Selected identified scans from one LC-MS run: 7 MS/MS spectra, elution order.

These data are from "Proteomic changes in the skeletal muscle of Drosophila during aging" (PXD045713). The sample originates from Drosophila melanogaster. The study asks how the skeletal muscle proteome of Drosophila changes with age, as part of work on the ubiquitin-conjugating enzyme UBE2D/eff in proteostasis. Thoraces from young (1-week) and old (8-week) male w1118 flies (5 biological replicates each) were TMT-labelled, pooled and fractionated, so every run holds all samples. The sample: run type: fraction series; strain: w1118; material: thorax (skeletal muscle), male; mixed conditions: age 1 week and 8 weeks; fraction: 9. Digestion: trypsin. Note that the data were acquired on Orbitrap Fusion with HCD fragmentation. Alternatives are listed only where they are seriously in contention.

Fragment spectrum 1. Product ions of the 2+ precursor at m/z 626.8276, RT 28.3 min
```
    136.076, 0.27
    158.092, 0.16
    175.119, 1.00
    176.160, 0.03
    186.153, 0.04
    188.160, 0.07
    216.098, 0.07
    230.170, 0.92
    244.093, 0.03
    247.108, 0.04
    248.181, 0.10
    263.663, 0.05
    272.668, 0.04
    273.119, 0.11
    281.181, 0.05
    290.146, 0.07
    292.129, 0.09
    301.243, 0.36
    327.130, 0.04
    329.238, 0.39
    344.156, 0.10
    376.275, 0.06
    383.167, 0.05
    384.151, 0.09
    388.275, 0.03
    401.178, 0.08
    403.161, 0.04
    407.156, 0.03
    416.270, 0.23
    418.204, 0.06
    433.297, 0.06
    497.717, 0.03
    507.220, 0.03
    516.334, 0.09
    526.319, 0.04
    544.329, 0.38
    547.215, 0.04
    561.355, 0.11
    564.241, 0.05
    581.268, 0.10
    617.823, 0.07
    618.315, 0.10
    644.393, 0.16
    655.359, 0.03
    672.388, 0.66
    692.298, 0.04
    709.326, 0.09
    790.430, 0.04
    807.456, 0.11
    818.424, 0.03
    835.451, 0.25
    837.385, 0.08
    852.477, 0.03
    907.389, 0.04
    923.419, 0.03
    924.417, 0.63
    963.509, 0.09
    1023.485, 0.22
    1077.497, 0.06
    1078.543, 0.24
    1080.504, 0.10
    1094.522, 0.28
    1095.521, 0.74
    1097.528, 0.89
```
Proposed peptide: [TMT6plex]-VSQQYQDR
Match probability: 0.99
Error: -0.3 ppm
Measured neutral mass: 1251.641 Da
Order not fixed by the main ion series: none
Fragment matches:
y1: 175.119
cleaved tag: 230.170
b4: 672.388
y7: 924.417
b1: 329.238
b3: 544.329
a1: 301.243
imm(Y): 136.076
b5: 835.451
b7: 1078.543
b2: 416.270
y1-NH3: 158.092
a4: 644.393
y2-NH3: 273.119
a5: 807.456
y4: 581.268
precursor-NH3 2+: 618.315
int SQQ: 344.156
y5: 709.326
b6: 963.509
int QY: 292.129
a3: 516.334
y6: 837.385
y3-NH3: 401.178
y2: 290.146
int SQ: 216.098
precursor-H2O 2+: 617.823
y3: 418.204
y4-NH3: 564.241
b3-H2O: 526.319
y7-NH3: 907.389
y5-NH3: 692.298
int SQQY: 507.220
a2: 388.275
b5-NH3: 818.424
b4-NH3: 655.359
int QD: 244.093
int YQD: 407.156

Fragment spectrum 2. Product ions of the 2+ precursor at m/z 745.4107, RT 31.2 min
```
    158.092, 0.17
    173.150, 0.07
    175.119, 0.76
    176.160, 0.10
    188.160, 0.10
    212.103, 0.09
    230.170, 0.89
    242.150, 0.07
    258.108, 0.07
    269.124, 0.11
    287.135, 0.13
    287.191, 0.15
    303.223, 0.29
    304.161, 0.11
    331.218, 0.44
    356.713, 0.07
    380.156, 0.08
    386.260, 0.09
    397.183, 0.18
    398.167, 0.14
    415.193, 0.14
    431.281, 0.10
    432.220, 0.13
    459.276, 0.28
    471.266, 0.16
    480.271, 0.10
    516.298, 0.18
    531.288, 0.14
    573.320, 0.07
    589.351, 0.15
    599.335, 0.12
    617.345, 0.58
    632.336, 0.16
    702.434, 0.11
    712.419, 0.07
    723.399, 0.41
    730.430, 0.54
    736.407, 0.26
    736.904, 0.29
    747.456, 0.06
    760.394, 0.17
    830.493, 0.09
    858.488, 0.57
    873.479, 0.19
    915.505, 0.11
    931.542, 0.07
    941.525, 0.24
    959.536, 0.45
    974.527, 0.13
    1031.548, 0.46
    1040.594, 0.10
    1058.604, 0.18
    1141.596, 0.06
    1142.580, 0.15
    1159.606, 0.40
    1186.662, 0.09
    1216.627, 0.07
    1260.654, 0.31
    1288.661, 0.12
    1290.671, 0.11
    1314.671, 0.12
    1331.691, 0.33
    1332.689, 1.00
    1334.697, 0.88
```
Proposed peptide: [TMT6plex]-TQGTLQTVQER
Match probability: 0.99
Error: -2.1 ppm
Measured neutral mass: 1488.807 Da
Order not fixed by the main ion series: none
Fragment matches:
cleaved tag: 230.170
y1: 175.119
b4: 617.345
b6: 858.488
b5: 730.430
y9: 1031.548
b7: 959.536
b1: 331.218
y10: 1159.606
a1: 303.223
precursor-NH3 2+: 736.904
b2: 459.276
precursor-H2O 2+: 736.407
b7-H2O: 941.525
y7: 873.479
b8: 1058.604
b3: 516.298
y1-NH3: 158.092
y6: 760.394
y5: 632.336
y10-NH3: 1142.580
a4: 589.351
y4: 531.288
y3-NH3: 415.193
y3: 432.220
y8: 974.527
y2-NH3: 287.135
b4-H2O: 599.335
a5: 702.434
y2: 304.161
a2: 431.281
b8-H2O: 1040.594
b9: 1186.662
a6: 830.493
a7: 931.542
int LQ: 242.150
int QE: 258.108
b5-H2O: 712.419
y10-H2O: 1141.596

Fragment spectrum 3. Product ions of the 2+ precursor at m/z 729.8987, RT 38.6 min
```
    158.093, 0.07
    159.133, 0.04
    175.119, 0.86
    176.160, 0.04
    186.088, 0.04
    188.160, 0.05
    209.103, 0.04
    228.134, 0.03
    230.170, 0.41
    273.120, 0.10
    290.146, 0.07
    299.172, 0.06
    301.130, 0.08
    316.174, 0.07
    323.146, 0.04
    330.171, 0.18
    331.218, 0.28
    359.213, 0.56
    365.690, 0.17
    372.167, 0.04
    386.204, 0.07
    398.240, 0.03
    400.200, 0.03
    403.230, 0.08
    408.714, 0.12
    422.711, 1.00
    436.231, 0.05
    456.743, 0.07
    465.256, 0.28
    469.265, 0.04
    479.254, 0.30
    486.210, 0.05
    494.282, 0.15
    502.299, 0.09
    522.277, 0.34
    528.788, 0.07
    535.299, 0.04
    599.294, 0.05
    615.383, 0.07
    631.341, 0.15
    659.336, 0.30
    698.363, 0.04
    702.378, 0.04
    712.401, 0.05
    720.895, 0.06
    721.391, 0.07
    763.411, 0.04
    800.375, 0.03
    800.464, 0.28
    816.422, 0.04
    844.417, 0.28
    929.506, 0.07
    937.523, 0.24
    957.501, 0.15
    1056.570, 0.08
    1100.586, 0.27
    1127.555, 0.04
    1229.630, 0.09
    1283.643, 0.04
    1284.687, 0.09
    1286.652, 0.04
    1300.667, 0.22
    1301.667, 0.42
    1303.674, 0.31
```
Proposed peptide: [TMT6plex]-EYHANIVLDR
Match probability: 0.99
Error: -0.1 ppm
Measured neutral mass: 1457.783 Da
Order not fixed by the main ion series: A4-N5
Fragment matches:
b5 2+: 422.711
y1: 175.119
b1: 359.213
cleaved tag: 230.170
b2: 522.277
b6 2+: 479.254
b3: 659.336
y7: 800.464
b5: 844.417
a1: 331.218
y9: 1100.586
y8: 937.523
a2: 494.282
b6: 957.501
a3: 631.341
y2-NH3: 273.120
y4: 502.299
b9: 1284.687
b7: 1056.570
y3: 403.230
int YH: 301.130
y1-NH3: 158.093
y3-NH3: 386.204
b7 2+: 528.788
a6: 929.506
y2: 290.146
y5: 615.383
precursor-NH3 2+: 721.391
precursor-H2O 2+: 720.895
int ANI: 299.172
y6-NH3: 712.401
int HANI: 436.231
int YHAN: 486.210
a5: 816.422
int HA: 209.103
y8 2+: 469.265
int AN: 186.088
int YHA: 372.167
int HAN: 323.146
int ANIV: 398.240
int NI: 228.134

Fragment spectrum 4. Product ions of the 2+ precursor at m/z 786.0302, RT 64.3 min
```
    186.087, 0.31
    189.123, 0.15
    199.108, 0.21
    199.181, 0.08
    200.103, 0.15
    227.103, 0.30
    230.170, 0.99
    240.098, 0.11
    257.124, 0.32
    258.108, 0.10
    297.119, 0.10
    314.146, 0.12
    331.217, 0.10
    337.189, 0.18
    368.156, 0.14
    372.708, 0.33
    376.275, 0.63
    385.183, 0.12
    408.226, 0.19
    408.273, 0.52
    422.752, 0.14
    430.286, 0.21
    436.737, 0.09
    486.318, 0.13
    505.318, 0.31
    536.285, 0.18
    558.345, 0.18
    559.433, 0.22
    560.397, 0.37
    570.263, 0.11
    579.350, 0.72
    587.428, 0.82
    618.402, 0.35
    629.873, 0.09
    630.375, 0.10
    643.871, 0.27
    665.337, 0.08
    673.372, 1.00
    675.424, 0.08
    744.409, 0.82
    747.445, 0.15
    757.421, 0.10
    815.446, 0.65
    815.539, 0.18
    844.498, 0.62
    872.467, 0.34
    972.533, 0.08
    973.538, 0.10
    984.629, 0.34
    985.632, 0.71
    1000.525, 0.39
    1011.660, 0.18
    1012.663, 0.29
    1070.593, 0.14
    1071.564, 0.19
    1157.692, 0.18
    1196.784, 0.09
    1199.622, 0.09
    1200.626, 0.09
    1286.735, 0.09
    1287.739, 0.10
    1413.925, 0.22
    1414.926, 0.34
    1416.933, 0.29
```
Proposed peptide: [TMT6plex]-K[TMT6plex]PIVDALK[TMT6plex]
Match probability: 0.95
Error: +2.0 ppm
Measured neutral mass: 1570.046 Da
Order not fixed by the main ion series: P2-V4, A6-L7
Fragment matches:
cleaved tag: 230.170
b1: 587.428
y1: 376.275
y3: 560.397
y7: 984.629
a1: 559.433
b5: 1011.660
y4: 675.424

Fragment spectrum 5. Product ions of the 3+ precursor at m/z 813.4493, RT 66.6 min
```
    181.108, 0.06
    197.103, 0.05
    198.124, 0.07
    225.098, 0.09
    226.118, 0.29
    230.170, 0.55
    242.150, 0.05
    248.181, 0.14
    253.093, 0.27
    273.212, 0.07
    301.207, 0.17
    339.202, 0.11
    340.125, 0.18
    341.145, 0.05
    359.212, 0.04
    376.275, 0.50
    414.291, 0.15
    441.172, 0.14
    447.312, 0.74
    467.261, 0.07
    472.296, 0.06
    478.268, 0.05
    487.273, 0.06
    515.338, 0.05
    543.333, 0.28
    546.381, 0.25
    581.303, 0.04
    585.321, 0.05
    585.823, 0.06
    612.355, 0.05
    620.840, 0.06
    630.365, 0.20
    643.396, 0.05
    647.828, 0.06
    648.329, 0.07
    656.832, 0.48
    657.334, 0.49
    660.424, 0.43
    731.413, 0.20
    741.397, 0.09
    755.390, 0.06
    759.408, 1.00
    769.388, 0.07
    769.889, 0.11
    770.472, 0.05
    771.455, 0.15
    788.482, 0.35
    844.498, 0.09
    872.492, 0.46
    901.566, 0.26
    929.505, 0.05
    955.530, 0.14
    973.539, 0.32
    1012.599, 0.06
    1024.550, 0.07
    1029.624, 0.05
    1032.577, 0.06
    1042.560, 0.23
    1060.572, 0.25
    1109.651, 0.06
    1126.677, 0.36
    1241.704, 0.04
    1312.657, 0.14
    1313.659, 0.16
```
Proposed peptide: [TMT6plex]-ALESEITSHDPQLQNVAK[TMT6plex]
Match probability: 0.99
Error: +1.7 ppm
Measured neutral mass: 2437.326 Da
Order not fixed by the main ion series: none
Fragment matches:
b5: 759.408
y2: 447.312
cleaved tag: 230.170
y1: 376.275
b10 2+ M+1: 657.334
b10 2+: 656.832
b6: 872.492
y4: 660.424
y8: 1126.677
y5: 788.482
b7: 973.539
int PQ: 226.118
b3: 543.333
int HD: 253.093
y6: 901.566
y3: 546.381
b8: 1060.572
b8-H2O: 1042.560
b4: 630.365
a5: 731.413
int SHD: 340.125
b1: 301.207
b10 M+1: 1313.659
y5-NH3: 771.455
b2: 414.291
b7-H2O: 955.530
b10: 1312.657
int TSHD: 441.172
int PQL: 339.202
b12 2+ M+1: 769.889
int SH: 225.098
a6: 844.498
b5-H2O: 741.397
a1: 273.212
b12 2+: 769.388
int PQLQ: 467.261
int PQ-CO: 198.124
b10-H2O 2+ M+1: 648.329
a8: 1032.577
y8-NH3: 1109.651
y7-NH3: 1012.599
b10-H2O 2+: 647.828
a3: 515.338
int SH-CO: 197.103
int DPQ: 341.145
y7: 1029.624
b4-H2O: 612.355
y4-NH3: 643.396
int QL: 242.150
int PQLQN: 581.303
y9: 1241.704

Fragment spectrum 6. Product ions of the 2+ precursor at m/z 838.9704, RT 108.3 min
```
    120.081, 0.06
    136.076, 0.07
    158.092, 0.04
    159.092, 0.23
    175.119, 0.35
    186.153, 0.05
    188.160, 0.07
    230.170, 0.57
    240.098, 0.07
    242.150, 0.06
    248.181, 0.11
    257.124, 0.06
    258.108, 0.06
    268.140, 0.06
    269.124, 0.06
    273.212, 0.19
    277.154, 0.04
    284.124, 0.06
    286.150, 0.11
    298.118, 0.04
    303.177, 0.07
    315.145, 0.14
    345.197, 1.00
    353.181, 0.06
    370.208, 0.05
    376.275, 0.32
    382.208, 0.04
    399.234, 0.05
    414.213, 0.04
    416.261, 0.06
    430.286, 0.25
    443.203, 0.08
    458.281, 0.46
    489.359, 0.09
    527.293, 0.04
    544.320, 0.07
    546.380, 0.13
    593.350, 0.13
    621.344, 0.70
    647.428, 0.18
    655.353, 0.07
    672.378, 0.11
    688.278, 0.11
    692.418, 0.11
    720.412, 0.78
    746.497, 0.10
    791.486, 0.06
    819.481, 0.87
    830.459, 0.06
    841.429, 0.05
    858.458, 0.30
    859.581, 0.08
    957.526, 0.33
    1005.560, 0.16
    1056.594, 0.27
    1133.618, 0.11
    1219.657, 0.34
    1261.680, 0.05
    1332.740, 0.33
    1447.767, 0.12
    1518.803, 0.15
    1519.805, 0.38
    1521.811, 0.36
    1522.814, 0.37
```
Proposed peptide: [TMT6plex]-DIYVVWQQLQR
Match probability: 0.99
Error: +0.8 ppm
Measured neutral mass: 1675.926 Da
Order not fixed by the main ion series: none
Fragment matches:
b1: 345.197
b5: 819.481
b4: 720.412
b3: 621.344
cleaved tag: 230.170
b2: 458.281
y1: 175.119
y9: 1219.657
y7: 957.526
y10: 1332.740
y6: 858.458
y8: 1056.594
a2: 430.286
imm(W): 159.092
b6: 1005.560
int WQ: 315.145
a3: 593.350
a4: 692.418
y2-NH3: 286.150
b7: 1133.618
y5: 672.378
int WQQ: 443.203
y5-NH3: 655.353
y4: 544.320
imm(Y): 136.076
y2: 303.177
precursor-NH3 2+: 830.459
int QL: 242.150
int QQ: 257.124
a5: 791.486
y3: 416.261
y3-NH3: 399.234
y6-NH3: 841.429
int QQL: 370.208
b8: 1261.680
y4-NH3: 527.293
y1-NH3: 158.092
int VWQ: 414.213
int IY: 277.154

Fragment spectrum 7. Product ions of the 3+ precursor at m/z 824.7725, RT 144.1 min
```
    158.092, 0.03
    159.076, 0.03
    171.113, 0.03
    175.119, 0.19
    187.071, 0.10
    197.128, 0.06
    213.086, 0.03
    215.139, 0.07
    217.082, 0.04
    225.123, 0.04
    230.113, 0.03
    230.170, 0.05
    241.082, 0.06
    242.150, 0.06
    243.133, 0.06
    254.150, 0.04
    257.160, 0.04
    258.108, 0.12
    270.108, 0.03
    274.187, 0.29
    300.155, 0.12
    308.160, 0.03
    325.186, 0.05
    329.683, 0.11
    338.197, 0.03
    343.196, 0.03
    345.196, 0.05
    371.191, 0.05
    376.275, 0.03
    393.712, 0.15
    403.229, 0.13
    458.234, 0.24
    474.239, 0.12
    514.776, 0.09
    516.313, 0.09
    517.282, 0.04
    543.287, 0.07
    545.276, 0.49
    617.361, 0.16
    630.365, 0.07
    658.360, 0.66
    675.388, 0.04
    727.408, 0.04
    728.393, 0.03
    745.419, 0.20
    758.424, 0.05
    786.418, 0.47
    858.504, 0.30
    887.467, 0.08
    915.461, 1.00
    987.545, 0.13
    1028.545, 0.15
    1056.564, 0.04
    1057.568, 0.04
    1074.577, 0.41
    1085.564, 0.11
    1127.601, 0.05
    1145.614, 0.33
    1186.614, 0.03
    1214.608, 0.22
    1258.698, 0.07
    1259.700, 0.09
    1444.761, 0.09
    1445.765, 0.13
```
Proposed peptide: [TMT6plex]-DEALQEIGELASELQTLEVR
Match probability: 0.99
Error: -0.1 ppm
Measured neutral mass: 2471.296 Da
Order not fixed by the main ion series: none
Fragment matches:
b6: 915.461
b4: 658.360
b3: 545.276
b5: 786.418
y9: 1074.577
y10: 1145.614
y7: 858.504
y2: 274.187
b9: 1214.608
y6: 745.419
y1: 175.119
y5: 617.361
b7: 1028.545
y3: 403.229
y8: 987.545
y13 M+1: 1445.765
int QE: 258.108
b2: 474.239
int EIG: 300.155
b8: 1085.564
int GE: 187.071
y4: 516.313
y11 M+1: 1259.700
y13: 1444.761
a6: 887.467
y11: 1258.698
a4: 630.365
int TL: 215.139
int LQ: 242.150
int EI: 243.133
int TL-H2O: 197.128
cleaved tag: 230.170
a5: 758.424
int LQT-H2O: 325.186
b1: 345.196
y10-H2O: 1127.601
int LQE: 371.191
a3: 517.282
y6-H2O: 727.408
int SE: 217.082
int EI-H2O: 225.123
y2-NH3: 257.160
a8: 1057.568
y9-H2O: 1056.564
y1-NH3: 158.092
y6-NH3: 728.393
a9: 1186.614
int QT: 230.113
int IG: 171.113
int AS: 159.076
int LQT: 343.196